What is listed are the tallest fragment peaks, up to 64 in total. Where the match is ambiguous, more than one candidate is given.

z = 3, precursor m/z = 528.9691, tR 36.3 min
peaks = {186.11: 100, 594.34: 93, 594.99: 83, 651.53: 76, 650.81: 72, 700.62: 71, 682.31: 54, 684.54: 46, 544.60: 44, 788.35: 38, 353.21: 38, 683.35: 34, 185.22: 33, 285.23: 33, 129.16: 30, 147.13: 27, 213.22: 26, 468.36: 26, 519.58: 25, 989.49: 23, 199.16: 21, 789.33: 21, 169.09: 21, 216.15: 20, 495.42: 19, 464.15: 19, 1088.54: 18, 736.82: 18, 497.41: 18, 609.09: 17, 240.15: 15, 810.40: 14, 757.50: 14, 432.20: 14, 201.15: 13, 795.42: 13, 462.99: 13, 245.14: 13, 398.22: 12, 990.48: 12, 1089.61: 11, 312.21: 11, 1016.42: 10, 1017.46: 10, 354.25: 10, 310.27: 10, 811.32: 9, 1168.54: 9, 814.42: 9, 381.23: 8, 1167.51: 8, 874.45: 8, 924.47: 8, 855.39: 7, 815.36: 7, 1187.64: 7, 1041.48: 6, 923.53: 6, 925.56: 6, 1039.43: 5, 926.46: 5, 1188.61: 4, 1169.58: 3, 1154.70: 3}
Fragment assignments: 147.13 is y1+ +K, 874.45 is y7+, 989.49 is y8+ +D, 495.42 is y8++, 1088.54 is y9+ +V, 544.60 is y9++, 1187.64 is y10+ +V, 594.34 is y10++, 650.81 is y11++ +I, 700.62 is y12++ +V, 757.50 is y13++ +N, 186.11 is b2+ +AN, 285.23 is b3+ +V, 398.22 is b4+ +I, 497.41 is b5+ +V, 129.16 is y1-H2O+, 169.09 is b2-NH3+, 381.23 is b4-NH3+, 923.53 is b9-NH3+, 990.48 is y8+ iso1, 1089.61 is y9+ iso1, 1188.61 is y10+ iso1
Candidate peptides:
  ANVIVVDTQKQLEK | 99%
Mods: none
Formula: C69H121N19O23
Monoisotopic mass: 1583.8883 Da
Intensity explained: 44%
Backbone bonds with an ion: 8 of 13
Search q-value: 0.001
Order not shown by the fragments: T8-E13

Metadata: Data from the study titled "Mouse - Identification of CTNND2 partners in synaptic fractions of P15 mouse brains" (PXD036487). Organism(s): Mus musculus. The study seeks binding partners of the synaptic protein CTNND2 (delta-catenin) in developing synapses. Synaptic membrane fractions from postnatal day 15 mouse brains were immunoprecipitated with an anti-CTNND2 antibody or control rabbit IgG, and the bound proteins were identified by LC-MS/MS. Digested with trypsin. Run on Orbitrap Fusion, fragmented with HCD. Fragment masses are of low resolution, good to about 0.5 m/z.